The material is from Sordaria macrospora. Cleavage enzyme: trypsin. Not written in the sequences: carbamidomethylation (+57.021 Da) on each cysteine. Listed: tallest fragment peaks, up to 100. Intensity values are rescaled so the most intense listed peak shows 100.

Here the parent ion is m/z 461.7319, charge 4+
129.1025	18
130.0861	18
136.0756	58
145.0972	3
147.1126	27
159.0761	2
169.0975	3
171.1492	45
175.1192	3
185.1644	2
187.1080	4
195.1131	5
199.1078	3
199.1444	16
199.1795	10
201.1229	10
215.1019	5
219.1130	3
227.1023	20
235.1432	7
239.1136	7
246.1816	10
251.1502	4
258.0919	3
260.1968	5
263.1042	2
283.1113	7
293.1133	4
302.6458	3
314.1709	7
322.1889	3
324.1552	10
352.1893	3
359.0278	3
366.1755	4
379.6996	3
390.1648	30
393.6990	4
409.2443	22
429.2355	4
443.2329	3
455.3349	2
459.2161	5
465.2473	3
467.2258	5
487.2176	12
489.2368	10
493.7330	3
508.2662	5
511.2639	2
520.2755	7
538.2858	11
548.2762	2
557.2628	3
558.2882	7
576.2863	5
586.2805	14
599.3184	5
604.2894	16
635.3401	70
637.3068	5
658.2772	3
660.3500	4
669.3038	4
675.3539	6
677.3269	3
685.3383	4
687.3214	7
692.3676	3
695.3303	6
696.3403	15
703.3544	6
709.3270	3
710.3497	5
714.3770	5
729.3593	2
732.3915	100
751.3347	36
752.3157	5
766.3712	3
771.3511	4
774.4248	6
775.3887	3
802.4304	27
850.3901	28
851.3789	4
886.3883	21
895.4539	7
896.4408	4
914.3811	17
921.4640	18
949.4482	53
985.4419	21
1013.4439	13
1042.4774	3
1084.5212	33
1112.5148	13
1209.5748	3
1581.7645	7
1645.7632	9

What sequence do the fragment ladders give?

The precursor m/z of 461.7319 at charge 4+ translates to a neutral mass of 1842.898 Da.

Series: y; read from: C-terminus; start: water plus a proton (19.018):
y1 147.1126: +128.0948 = K
y2 246.1816: +99.0690 = V
y3 409.2443: +163.0627 = Y
y4 538.2858: +129.0415 = E
y5 635.3401: +97.0543 = P
y6 732.3915: +97.0514 = P
y7 895.4539: +163.0624 = Y
y8 1042.4774: +147.0235 = M(+15.99)
y? 1645.7632: +603.2858 = a stretch of undetermined residues
From the end of the y ladder to the whole peptide (MH+): 198.14 = a mass that would fit V + V

The b-ion series, read from the N-terminus, with a start of 1.007 (one proton):
b2 199.1444: +198.1371 = a mass that would fit V + V
b3 314.1709: +115.0265 = D
b? 802.4304: +488.2595 = a stretch of undetermined residues
b? 949.4482: +147.0178 = M(+15.99)
b? 1112.5148: +163.0666 = Y
b? 1209.5748: +97.0600 = P

Combined: {198.1371}D{488.2595}M(ox)YPPEYVK. These steps give only the mass of each gap.

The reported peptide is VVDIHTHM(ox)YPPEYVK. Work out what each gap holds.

198.1371: VV, 198.137 by calculation
488.2595: IHTH, 488.250 by calculation
The whole peptide comes to 1842.897 Da, against 1842.898 measured.

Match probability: 99%
Explained peaks: 147.1126 y_1, 246.1816 y_2, 409.2443 y_3, 538.2858 y_4, 635.3401 y_5, 732.3915 y_6, 895.4539 y_7, 1042.4774 y_8, 709.3270 y_11^2, 1645.7632 y_13, 199.1444 b_2, 314.1709 b_3, 802.4304 b_7, 949.4482 b_8, 1112.5148 b_9, 1209.5748 b_10, 129.1025 y_1-H2O, 130.0861 y_1-NH3, 520.2755 y_4-H2O, 714.3770 y_6-H2O, 1581.7645 y_13-CH4SO, 171.1492 a_2, 774.4248 a_7, 921.4640 a_8, 1084.5212 a_9, 187.1080 internal VD-CO, 195.1131 internal PP, 199.1078 internal PE-CO, 215.1019 internal VD, 227.1023 internal PE, 239.1136 internal HT, 251.1502 internal IH, 293.1133 internal EY, 324.1552 internal PPE, 366.1755 internal DIH, 390.1648 internal PEY, 465.2473 internal VDIH, 467.2258 internal DIHT, 487.2176 internal YPPE, 489.2368 internal PEYV, 136.0756 imm. Y